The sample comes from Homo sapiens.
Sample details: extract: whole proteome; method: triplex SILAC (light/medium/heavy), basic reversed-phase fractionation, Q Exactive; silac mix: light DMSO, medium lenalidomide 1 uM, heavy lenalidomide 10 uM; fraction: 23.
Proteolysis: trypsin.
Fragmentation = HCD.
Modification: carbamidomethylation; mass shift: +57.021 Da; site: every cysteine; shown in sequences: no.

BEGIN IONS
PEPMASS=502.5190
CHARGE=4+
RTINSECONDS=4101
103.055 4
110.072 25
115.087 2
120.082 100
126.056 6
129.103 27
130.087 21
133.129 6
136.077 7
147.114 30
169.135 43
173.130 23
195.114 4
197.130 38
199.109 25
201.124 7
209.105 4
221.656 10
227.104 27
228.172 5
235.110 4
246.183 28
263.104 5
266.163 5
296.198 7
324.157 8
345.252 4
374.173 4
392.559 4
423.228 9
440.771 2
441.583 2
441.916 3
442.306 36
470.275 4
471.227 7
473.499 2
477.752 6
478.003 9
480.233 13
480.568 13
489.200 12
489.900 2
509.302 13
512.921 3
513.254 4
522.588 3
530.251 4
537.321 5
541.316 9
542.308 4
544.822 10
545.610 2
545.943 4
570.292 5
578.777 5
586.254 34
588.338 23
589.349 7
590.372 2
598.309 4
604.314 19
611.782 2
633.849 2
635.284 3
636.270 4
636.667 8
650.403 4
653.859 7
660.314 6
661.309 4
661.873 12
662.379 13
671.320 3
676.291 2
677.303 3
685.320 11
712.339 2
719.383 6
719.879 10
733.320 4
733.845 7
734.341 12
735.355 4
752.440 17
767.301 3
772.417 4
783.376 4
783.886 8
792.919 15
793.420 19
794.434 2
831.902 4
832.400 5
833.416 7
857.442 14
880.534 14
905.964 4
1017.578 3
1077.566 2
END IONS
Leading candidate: VPPEFDFSAHKYFPVVK
Confidence: 0.99
PTMs: none
Formula: C99H139N21O24
Precursor mass error: +8.3 ppm
Matched intensity: 79%
Bond coverage: 15 of 16
Stretches of unproven order: Y12-F13
Annotation:
- 110.072: imm(H)
- 120.082: imm(F)
- 129.103: y1-H2O
- 130.087: y1-NH3
- 136.077: imm(Y)
- 147.114: y1
- 169.135: a2
- 173.130: y3++
- 195.114: internal-PP
- 197.130: b2
- 199.109: internal-PE-CO
- 209.105: internal-AH
- 221.656: y4++
- 227.104: internal-PE
- 228.172: y2-H2O
- 235.110: internal-FS
- 246.183: y2
- 263.104: internal-FD
- 266.163: internal-HK
- 296.198: internal-PVV
- 324.157: internal-PPE
- 345.252: y3
- 374.173: internal-PEF
- 392.559: y10+++
- 423.228: b4
- 440.771: y7++
- 441.583: y11+++
- 442.306: y4
- 471.227: internal-PPEF
- 477.752: y16++++
- 478.003: y16++++ isotope
- 489.200: internal-PEFD
- 509.302: y8++
- 522.588: b13+++
- 544.822: y9++
- 570.292: b5
- 586.254: internal-PPEFD
- 588.338: y10++
- 604.314: y15+++
- 636.270: internal-PEFDF
- 636.667: y16+++
- 661.873: y11++
- 662.379: y11++ isotope
- 685.320: b6
- 719.383: y12++
- 733.320: internal-PPEFDF
- 752.440: y6
- 783.376: b13++
- 792.919: y13++
- 793.420: y13++ isotope
- 831.902: b14++
- 832.400: b7
- 857.442: y14++
- 880.534: y7
- 905.964: y15++